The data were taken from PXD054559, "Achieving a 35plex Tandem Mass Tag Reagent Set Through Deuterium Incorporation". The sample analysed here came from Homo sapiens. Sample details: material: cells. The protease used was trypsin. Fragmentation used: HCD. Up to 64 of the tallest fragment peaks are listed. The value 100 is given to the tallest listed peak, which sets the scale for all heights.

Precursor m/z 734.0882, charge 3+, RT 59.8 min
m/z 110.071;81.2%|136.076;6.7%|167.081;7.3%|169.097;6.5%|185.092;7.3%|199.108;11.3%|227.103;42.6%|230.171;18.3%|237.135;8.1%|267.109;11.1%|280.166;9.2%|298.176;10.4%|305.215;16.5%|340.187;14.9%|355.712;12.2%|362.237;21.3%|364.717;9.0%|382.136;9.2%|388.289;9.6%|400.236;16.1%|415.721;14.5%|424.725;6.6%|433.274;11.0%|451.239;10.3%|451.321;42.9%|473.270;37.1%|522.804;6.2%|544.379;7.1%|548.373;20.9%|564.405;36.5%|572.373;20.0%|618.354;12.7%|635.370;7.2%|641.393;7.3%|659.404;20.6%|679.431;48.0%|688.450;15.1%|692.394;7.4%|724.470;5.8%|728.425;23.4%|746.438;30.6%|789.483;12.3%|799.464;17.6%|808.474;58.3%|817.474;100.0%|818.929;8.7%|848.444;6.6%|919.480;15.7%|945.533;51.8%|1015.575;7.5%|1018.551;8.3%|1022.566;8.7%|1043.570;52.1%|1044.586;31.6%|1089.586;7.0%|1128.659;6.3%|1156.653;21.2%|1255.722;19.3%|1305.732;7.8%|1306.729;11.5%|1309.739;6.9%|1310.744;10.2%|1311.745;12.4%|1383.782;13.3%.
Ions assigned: 451.321 -> y1 +K(+304.21); 564.405 -> y2 +L; 679.431 -> y3 +D; 808.474 -> y4 +E; 945.533 -> y5 +H; 473.270 -> y5(2+); 522.804 -> y6(2+) +V; 1383.782 -> y9 +PEI; 692.394 -> y9(2+); 362.237 -> b1 +(+304.21)-G; 572.373 -> b3 +PL; 659.404 -> b4 +S; 746.438 -> b5 +S; 817.474 -> b6 +A; 1043.570 -> b8 +PE; 1156.653 -> b9 +I; 1255.722 -> b10 +V; 818.929 -> b13(2+) +HED; 641.393 -> b4-H2O; 799.464 -> b6-H2O; 544.379 -> a3; 789.483 -> a6; 1015.575 -> a8; 1128.659 -> a9; 169.097 -> int(AP); 199.108 -> int(PE-CO); 227.103 -> int(PE); 237.135 -> int(VH); 267.109 -> int(HE); 280.166 -> int(PLS-H2O); 298.176 -> int(PLS); 340.187 -> int(PEI); 382.136 -> int(HED); 110.071 -> imm H; 305.215 -> whole tag
Proposed peptide: (+304.21)-GPLSSAPEIVHEDLK(+304.21)
Confidence: 0.99
Next best: nothing close
Modified residues: a TMTpro tag on the N-terminus and a TMTpro tag on K15; Chemical formula: C86[13C]14H164N20[15N]4O30; Error: +1.4 ppm; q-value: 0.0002; From protein: Cyclin-dependent kinase 16 (CDK16, Q00536); Location: 61-75; Species: Homo sapiens; Neutral mass: 2199.243 Da
Probable co-eluting peptide: (+304.21)-QGQETAVAPSLVAPALNK(+304.21)PK(+304.21) (4+), giving 548.373 -> y2; 618.354 -> b3; 848.444 -> b5; 919.480 -> b6; 1018.551 -> b7; 1089.586 -> b8